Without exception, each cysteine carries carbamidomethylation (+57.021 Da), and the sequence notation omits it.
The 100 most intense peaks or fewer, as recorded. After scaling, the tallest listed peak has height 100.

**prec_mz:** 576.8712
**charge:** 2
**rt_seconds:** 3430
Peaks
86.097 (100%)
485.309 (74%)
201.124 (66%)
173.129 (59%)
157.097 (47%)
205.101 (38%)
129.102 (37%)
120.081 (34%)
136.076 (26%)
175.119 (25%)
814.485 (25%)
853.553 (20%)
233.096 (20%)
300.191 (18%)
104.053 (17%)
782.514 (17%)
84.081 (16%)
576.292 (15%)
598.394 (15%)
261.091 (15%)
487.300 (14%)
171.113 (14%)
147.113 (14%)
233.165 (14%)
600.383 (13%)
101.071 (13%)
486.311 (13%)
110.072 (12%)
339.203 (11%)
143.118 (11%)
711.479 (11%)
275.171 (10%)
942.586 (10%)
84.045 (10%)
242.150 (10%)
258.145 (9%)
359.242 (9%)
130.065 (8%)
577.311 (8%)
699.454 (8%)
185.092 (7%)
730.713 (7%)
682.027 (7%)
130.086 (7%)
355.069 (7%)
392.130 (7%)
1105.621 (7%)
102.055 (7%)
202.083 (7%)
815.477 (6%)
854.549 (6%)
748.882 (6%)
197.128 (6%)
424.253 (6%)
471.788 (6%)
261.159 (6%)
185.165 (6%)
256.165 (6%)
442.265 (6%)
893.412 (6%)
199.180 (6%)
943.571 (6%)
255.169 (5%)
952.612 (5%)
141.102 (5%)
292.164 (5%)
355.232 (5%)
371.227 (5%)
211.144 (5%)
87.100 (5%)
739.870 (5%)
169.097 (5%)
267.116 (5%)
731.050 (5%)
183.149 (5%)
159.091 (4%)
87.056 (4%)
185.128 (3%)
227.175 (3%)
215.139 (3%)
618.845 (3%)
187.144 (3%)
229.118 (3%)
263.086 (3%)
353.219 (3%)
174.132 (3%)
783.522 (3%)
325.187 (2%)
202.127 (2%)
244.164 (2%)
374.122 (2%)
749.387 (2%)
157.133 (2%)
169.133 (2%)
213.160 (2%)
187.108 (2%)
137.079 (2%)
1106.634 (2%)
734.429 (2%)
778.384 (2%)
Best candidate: SLVAALIPLQK
Reliability: very strong, 99%
Modified residues: none
Chemical formula: C54H97N13O14
Mass error: +0.0 ppm
Intensity explained: 50%
Bonds covered: 8 of 10
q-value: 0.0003
Order not shown by the fragments: S1-L2, P8-L9
Fragment ions: 86.097 [imm(L/I)], 485.309 [y4], 201.124 [b2], 173.129 [a2], 129.102 [y1-H2O], 853.553 [y8], 300.191 [b3], 782.514 [y7], 84.081 [imm(K-NH3)], 598.394 [y5], 147.113 [y1], 101.071 [imm(Q)], 486.311 [y4 M+1], 339.203 [internal PLQ], 711.479 [y6], 275.171 [y2], 84.045 [imm(Q-NH3)], 242.150 [internal VAA], 258.145 [y2-NH3], 130.086 [y1-NH3], 854.549 [y8 M+1], 424.253 [b5-H2O], 256.165 [internal AAL], 442.265 [b5], 952.612 [y9], 355.232 [internal LVAA], 371.227 [b4], 87.100 [imm(L/I) M+1], 353.219 [b4-H2O], 174.132 [a2 M+1], 783.522 [y7 M+1], 202.127 [b2 M+1]
Likely interfering peptide: TMEMMYKDVIQALR, 3+, precursor 576.95. Ions: 175.119 [y1], 233.096 [b2], 359.242 [y3], 487.300 [y4], 600.383 [y5], 699.454 [y6]

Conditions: The proteins were cleaved with trypsin. MS used: Q Exactive HF.